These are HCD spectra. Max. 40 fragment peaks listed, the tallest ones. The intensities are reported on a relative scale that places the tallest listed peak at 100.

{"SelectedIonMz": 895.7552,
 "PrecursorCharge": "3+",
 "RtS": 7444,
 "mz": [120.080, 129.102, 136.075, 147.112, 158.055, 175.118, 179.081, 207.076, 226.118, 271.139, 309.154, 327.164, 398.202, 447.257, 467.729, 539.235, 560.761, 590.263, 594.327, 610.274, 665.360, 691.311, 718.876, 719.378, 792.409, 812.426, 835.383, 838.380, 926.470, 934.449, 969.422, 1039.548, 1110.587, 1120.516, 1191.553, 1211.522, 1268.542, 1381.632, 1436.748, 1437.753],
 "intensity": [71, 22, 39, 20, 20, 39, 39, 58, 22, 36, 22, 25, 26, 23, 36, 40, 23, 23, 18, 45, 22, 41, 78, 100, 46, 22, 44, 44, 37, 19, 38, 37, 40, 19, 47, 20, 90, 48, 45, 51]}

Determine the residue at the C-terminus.
Arginine, symbol R.

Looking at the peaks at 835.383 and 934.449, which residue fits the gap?
Gap: 99.066 | Match: valine (V) | Residue mass: 99.068

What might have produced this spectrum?
(+43.01)-NLMHAPQVADAILGNQMFTHYDR
Reliability: 99%

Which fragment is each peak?
F immonium at 120.08, Y immonium at 136.08, b(1)+ at 158.06, y(1)+ at 175.12, internal-PQ at 226.12, b(2)+ at 271.14, b(8)++ at 467.73, b(4)+ at 539.24, b(10)++ at 560.76, y(4)+ at 590.26, b(5)+ at 610.27, y(5)+ at 691.31, b(7)+ at 835.38, y(6)+ at 838.38, b(8)+ at 934.45, y(7)+ at 969.42, b(10)+ at 1120.52, b(11)+ at 1191.55, y(9)+ at 1211.52, y(10)+ at 1268.54, y(11)+ at 1381.63

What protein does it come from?
Clathrin heavy chain 1 (CLTC, Q00610), residues 588 to 610.

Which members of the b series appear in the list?
b1, b2, b4, b5, b7, b8, b10 and b11.

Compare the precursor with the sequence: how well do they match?
The theoretical value, m/z 895.7602, yields a relative error of -5.6 ppm.

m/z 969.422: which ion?
m/z 969.422 corresponds to y(7)+, i.e. the last 7 residues (MFTHYDR), charge 1+.